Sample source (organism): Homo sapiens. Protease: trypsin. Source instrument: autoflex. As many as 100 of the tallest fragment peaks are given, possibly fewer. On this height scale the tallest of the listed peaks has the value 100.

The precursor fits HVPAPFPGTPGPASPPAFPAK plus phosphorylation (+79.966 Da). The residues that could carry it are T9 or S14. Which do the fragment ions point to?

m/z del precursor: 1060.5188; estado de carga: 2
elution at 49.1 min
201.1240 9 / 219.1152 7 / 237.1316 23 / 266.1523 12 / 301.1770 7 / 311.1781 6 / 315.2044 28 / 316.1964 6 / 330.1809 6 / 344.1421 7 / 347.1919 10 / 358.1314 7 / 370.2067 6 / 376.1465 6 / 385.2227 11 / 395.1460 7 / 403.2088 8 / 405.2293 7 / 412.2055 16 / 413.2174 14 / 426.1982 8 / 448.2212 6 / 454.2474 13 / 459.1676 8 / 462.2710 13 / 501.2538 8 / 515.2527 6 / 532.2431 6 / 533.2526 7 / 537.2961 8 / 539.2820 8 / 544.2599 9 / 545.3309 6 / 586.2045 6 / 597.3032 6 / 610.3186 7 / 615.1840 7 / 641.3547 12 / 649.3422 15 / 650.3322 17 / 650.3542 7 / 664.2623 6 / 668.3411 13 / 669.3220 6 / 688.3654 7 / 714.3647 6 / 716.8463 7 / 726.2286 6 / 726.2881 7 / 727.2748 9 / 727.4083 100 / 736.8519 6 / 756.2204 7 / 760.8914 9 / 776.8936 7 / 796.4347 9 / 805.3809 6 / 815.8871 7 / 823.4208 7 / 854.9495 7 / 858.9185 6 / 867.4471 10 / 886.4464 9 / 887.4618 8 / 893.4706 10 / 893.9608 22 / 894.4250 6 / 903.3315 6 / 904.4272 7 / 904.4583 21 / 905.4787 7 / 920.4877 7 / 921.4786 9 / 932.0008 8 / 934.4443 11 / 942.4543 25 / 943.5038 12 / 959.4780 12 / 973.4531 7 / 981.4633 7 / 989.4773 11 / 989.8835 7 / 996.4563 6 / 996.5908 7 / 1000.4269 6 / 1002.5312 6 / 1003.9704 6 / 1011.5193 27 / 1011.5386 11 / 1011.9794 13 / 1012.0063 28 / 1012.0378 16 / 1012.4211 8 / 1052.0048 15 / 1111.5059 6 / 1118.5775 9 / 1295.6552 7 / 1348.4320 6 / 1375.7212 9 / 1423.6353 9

The assignment to S14 agrees with b10^2 at 501.2538 and b9 at 904.4583, while the assignment to T9 does not. The site is S14, and the peptide is written HVPAPFPGTPGPAS(+79.97)PPAFPAK.

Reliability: 99%
Explained peaks:
| m/z | ion |
|---|---|
| 315.2044 | y3 |
| 462.2710 | y4 |
| 727.4083 | y7 |
| 894.4250 | y8 |
| 942.4543 | y19^2 |
| 237.1316 | b2 |
| 405.2293 | b4 |
| 649.3422 | b6 |
| 904.4583 | b9 |
| 501.2538 | b10^2 |
| 201.1240 | y2-NH3 |
| 796.4347 | y8-H3PO4 |
| 1118.5775 | y12-H3PO4 |
| 610.3186 | y13-H3PO4^2 |
| 760.8914 | y16-H3PO4^2 |
| 893.4706 | y19-H3PO4^2 |
| 886.4464 | b9-H2O |
| 1295.6552 | b14-H3PO4 |
| 736.8519 | b15-H2O^2 |
| 1011.5386 | p-H3PO4^2 |
| 1052.0048 | p-NH3^2 |
| 413.2174 | int(PAPF) |
| 597.3032 | int(PFPGTP) |
| 1012.0378 | p-H3PO4^2+i |